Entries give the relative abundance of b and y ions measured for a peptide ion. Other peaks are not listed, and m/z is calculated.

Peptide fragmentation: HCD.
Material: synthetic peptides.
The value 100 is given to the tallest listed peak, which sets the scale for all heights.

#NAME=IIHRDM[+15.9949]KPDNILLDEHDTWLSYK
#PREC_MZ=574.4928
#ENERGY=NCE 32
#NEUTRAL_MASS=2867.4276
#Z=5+
ProductMz | norm. int. (%) | Annotation
1293.575 | 13 | y10
1049.505 | 11 | y8
979.978 | 11 | y16++
912.446 | 46 | y7
797.419 | 41 | y6
782.398 | 12 | b6
760.375 | 70 | y12++
731.895 | 10 | b12++
703.833 | 100 | y11++
696.372 | 20 | y5
696.353 | 20 | y17+++
691.346 | 19 | b17+++
675.353 | 66 | b11++
647.291 | 42 | y10++
635.362 | 9 | b5
618.811 | 75 | b10++
589.777 | 36 | y9++
561.790 | 18 | b9++
525.256 | 50 | y8++
510.292 | 28 | y4
399.213 | 7 | y6++
397.208 | 68 | y3
364.234 | 12 | b3
310.176 | 45 | y2
227.175 | 38 | b2
147.113 | 63 | y1

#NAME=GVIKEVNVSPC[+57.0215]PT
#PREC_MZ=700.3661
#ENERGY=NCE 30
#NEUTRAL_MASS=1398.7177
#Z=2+
ProductMz | norm. int. (%) | Annotation
1243.635 | 1 | y11
1183.614 | 12 | b11
1130.551 | 1 | y10
1023.583 | 1 | b10
926.531 | 17 | b9
839.499 | 16 | b8
774.345 | 1 | y7
740.430 | 6 | b7
660.302 | 1 | y6
626.387 | 10 | b6
622.321 | 1 | y11++
592.311 | 1 | b11++
561.234 | 23 | y5
527.319 | 6 | b5
512.295 | 1 | b10++
474.202 | 30 | y4
463.769 | 2 | b9++
420.253 | 1 | b8++
398.276 | 2 | b4
377.149 | 16 | y3
370.719 | 1 | b7++
270.181 | 3 | b3
217.118 | 100 | y2
157.097 | 2 | b2
120.066 | 1 | y1

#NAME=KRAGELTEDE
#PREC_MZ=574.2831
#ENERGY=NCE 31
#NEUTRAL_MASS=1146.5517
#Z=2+
ProductMz | norm. int. (%) | Annotation
1019.464 | 2 | y9
1000.506 | 12 | b9
885.479 | 31 | b8
863.363 | 1 | y8
756.436 | 16 | b7
655.389 | 24 | b6
606.262 | 2 | y5
542.305 | 13 | b5
500.757 | 100 | b9++
493.178 | 6 | y4
443.243 | 28 | b8++
413.262 | 1 | b4
392.130 | 6 | y3
378.722 | 11 | b7++
356.240 | 1 | b3
328.198 | 3 | b6++
285.203 | 3 | b2
263.087 | 48 | y2
148.060 | 22 | y1

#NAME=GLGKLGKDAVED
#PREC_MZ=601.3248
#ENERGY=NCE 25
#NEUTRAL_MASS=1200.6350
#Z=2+
ProductMz | norm. int. (%) | Annotation
1068.605 | 3 | b11
1031.537 | 19 | y10
939.562 | 80 | b10
846.420 | 62 | y8
840.494 | 17 | b9
769.457 | 33 | b8
733.336 | 52 | y7
676.315 | 4 | y6
654.430 | 9 | b7
572.814 | 6 | y11++
548.220 | 2 | y5
534.806 | 100 | b11++
526.335 | 8 | b6
516.272 | 54 | y10++
487.761 | 9 | y9++
470.285 | 28 | b10++
469.313 | 35 | b5
433.193 | 3 | y4
420.751 | 4 | b9++
385.232 | 2 | b8++
362.156 | 6 | y3
356.229 | 15 | b4
263.087 | 37 | y2
228.134 | 5 | b3
171.113 | 18 | b2
134.045 | 5 | y1

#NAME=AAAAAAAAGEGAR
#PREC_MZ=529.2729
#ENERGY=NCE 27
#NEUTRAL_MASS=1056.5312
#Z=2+
ProductMz | norm. int. (%) | Annotation
915.464 | 16 | y11
844.427 | 32 | y10
773.390 | 71 | y9
702.353 | 100 | y8
631.316 | 88 | y7
569.304 | 11 | b8
560.279 | 66 | y6
498.267 | 30 | b7
489.242 | 57 | y5
458.236 | 4 | y11++
432.220 | 7 | y4
427.230 | 42 | b6
422.717 | 3 | y10++
387.199 | 4 | y9++
356.193 | 57 | b5
303.178 | 7 | y3
285.156 | 63 | b4
214.119 | 54 | b3
175.119 | 6 | y1
143.081 | 23 | b2

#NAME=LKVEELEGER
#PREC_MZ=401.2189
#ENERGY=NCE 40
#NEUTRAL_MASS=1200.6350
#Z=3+
ProductMz | norm. int. (%) | Annotation
960.463 | 1 | y8
861.395 | 4 | y7
732.352 | 3 | y6
712.424 | 1 | b6
603.310 | 10 | y5
599.340 | 7 | b5
490.226 | 63 | y4
470.297 | 5 | b4
361.183 | 100 | y3
341.255 | 9 | b3
304.162 | 8 | y2
242.186 | 14 | b2
181.095 | 1 | y3++
175.119 | 70 | y1